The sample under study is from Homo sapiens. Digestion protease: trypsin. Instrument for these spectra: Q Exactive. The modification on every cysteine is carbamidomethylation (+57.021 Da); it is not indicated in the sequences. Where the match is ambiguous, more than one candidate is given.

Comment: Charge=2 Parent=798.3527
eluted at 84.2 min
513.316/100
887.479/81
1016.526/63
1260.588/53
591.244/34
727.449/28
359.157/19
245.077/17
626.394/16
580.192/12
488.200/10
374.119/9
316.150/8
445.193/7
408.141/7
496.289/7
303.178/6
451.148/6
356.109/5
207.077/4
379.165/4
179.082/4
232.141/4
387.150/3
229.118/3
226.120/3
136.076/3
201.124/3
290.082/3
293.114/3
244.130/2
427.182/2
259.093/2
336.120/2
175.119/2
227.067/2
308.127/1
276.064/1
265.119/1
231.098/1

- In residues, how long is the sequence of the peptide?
  13 residues in total.

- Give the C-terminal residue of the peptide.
  Arginine (R).

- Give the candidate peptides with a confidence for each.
  [Carbamyl]-YEDEECTLPIAGR
Reliability: very likely, 90%

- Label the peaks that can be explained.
  y1: 175.119
y2: 232.141
y3: 303.178
y5: 513.316
y6: 626.394
y7: 727.449
y8: 887.479
y9: 1016.526
y11: 1260.588
b1: 207.077
b2: 336.120
b3: 451.148
b4: 580.192
y5-NH3: 496.289
a1: 179.082
a2: 308.127
int(ED-H2O): 227.067
int(EE-CO): 231.098
int(ED): 245.077
int(EE): 259.093
int(EC): 290.082
int(EDE-H2O): 356.109
int(EDE): 374.119
immonium Y: 136.076

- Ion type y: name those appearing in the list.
  y1, y2, y3, y5, y6, y7, y8, y9 and y11.

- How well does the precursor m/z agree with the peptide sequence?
  Calculation gives m/z 798.3539, hence an error of -1.6 ppm.